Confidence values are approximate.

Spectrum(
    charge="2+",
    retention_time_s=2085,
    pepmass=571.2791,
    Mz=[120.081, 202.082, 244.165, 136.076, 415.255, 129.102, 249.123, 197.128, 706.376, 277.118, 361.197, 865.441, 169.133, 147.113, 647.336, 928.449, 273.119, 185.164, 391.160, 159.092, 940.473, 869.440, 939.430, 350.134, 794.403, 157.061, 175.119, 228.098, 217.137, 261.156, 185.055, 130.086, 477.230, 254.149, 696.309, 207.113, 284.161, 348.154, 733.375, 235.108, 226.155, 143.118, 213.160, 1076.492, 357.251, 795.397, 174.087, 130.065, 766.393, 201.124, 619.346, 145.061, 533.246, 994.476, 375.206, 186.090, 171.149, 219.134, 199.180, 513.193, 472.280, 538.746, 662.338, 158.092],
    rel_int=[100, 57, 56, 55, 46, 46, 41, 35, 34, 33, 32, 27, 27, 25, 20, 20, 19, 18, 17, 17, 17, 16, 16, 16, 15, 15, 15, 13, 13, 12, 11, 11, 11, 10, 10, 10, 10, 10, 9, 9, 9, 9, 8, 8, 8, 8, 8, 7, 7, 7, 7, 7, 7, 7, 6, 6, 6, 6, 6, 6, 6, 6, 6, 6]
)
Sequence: FEAFGLSENK - firm
PTMs: none
Chemical formula: C52H76N12O17
Mass error: -1.3 ppm
Bond coverage: 7 of 9
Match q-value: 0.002
Matched peaks:
F immonium 120.081
y1-H2O 129.102
y1-NH3 130.086
y1 147.113
a2 249.123
y2 261.156
b2 277.118
b3 348.154
y4 477.230
y6 647.336
y7 794.403
y8 865.441
y9 994.476

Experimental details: Proteins were subjected to digestion with trypsin. The instrument in this experiment was Q Exactive HF; ions were fragmented by HCD.